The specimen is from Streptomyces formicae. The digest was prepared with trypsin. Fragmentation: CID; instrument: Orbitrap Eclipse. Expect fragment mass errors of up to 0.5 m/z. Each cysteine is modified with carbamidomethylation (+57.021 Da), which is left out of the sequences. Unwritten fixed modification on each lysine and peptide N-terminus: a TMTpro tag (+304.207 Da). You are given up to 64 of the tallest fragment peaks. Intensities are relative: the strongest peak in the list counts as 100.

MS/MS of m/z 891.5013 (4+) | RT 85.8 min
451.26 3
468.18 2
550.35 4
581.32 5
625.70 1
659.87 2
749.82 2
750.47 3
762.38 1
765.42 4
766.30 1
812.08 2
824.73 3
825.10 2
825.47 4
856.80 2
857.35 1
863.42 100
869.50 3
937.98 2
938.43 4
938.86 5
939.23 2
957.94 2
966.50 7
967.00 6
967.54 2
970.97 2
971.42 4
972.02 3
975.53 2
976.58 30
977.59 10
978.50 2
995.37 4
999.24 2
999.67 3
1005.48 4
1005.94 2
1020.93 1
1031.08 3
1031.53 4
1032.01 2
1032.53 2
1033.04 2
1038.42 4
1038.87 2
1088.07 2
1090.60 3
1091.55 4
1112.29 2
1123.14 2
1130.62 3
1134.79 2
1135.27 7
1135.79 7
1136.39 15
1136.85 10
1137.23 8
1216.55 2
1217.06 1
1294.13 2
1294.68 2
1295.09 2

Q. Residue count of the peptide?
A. Number of residues: 24.

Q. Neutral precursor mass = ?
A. The value is 3561.976 Da, the product of (m/z − 1.00728) and 4.

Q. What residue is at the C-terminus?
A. K = lysine.

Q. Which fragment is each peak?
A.
y1	451.26
y2	550.35
y4	750.47
y6	976.58
y7	1091.55
y9++	812.08
y10++	869.50
y12++	966.50
y13++	1031.08
y15++	1123.14
b2	581.32
b4	765.42
b7	1090.60
b18++	1294.13
b18+++ or y18+++	863.42
b4 iso1	766.30
y6 iso1	977.59

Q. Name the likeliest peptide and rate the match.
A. {"YLPSPLDVEAIEGHDVKDPETVVK": "99%"}